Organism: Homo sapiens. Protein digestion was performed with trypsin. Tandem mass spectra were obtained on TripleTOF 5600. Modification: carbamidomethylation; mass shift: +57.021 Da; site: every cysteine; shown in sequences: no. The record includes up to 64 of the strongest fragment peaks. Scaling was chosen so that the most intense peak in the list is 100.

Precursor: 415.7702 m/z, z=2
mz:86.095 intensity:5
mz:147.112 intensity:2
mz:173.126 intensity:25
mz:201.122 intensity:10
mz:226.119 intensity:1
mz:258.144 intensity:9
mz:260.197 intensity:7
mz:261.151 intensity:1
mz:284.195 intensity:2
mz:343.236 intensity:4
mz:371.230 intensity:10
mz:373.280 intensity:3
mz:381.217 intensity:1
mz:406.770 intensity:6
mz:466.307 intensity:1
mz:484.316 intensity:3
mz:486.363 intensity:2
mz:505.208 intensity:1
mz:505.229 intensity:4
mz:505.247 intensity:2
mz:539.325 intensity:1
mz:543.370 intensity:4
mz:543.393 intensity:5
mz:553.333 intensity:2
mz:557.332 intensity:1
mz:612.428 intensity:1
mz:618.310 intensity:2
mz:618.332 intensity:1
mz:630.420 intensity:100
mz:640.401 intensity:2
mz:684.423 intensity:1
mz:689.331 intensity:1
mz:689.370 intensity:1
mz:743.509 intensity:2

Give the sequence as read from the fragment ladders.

With a charge of 2+, the precursor at m/z 415.7702 amounts to 829.526 Da as a neutral molecule.

y series, C-terminal residue first, counted from water plus a proton (19.018):
y1 147.112: +128.094 = K
y2 260.197: +113.085 = L/I
y3 373.280: +113.083 = L/I
y4 486.363: +113.083 = L/I
y5 543.393: +57.030 = G
y6 630.420: +87.027 = S
y7 743.509: +113.089 = L/I
Spacing between the final y ion and MH+: 87.02 = S

Here is the b series, read from the N-terminus and starting from a proton (1.007):
b2 201.122: +200.115 = a gap that may be L/I + S, or T + V (this step gives no order)
b? 684.423: +483.301 = a gap of unknown composition
Mass difference, last b ion to MH+ minus H2O: 128.10 = K

Match: SLSGLILK, calculated mass 829.527 Da. The ladders do not distinguish L from I.

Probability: 99%
Explained peaks: 86.095 = immonium L/I; 147.112 = y1+; 173.126 = a2+; 201.122 = b2+; 258.144 = internal LSG; 260.197 = y2+; 284.195 = internal GLI; 371.230 = internal LSGL; 373.280 = y3+; 406.770 = precursor-H2O++; 486.363 = y4+; 543.393 = y5+; 553.333 = b6-H2O+; 630.420 = y6+; 684.423 = b7+; 743.509 = y7+